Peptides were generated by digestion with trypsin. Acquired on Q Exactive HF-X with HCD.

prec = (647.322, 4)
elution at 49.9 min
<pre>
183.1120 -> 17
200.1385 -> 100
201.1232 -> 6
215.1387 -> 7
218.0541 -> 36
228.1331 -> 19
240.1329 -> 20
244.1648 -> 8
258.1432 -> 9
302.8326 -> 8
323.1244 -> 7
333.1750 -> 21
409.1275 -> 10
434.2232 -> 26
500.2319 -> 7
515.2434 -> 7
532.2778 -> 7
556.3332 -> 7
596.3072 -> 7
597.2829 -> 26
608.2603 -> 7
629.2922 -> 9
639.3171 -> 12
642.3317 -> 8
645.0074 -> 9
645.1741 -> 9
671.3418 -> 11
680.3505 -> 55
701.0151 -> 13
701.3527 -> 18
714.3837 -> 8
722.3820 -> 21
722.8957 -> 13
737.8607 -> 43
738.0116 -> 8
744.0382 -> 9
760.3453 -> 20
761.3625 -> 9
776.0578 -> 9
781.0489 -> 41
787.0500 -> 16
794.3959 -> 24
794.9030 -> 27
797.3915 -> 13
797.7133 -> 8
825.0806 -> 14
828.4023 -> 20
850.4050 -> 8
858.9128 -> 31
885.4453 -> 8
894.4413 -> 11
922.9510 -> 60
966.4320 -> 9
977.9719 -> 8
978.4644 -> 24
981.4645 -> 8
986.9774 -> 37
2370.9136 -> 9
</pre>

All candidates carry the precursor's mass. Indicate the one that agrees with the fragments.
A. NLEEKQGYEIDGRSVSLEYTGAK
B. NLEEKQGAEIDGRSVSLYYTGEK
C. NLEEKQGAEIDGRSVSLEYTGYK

B; NLEEKQGAEIDGRSVSLYYTGEK. The b and y ion matches total 7 for A, 16 for B and 13 for C.

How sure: secure, 99%
Labelled peaks:
* 183.1120 = internal SL-H2O
* 200.1385 = a2
* 201.1232 = internal SL
* 228.1331 = b2
* 258.1432 = y2-H2O
* 333.1750 = y3
* 434.2232 = y4
* 500.2319 = b9^2
* 515.2434 = internal EEKQ
* 596.3072 = b5-H2O
* 597.2829 = y5
* 671.3418 = y12-H2O^2
* 680.3505 = y12^2
* 701.0151 = y19^3
* 701.3527 = y19^3+i
* 737.8607 = y13^2
* 744.0382 = y20^3
* 760.3453 = y6
* 787.0500 = y21^3
* 794.3959 = y14^2
* 794.9030 = y14^2+i
* 850.4050 = y15-NH3^2
* 858.9128 = y15^2
* 885.4453 = y16-H2O^2
* 894.4413 = y16^2
* 922.9510 = y17^2
* 977.9719 = y18-H2O^2
* 978.4644 = y18-NH3^2
* 981.4645 = b9-H2O
* 986.9774 = y18^2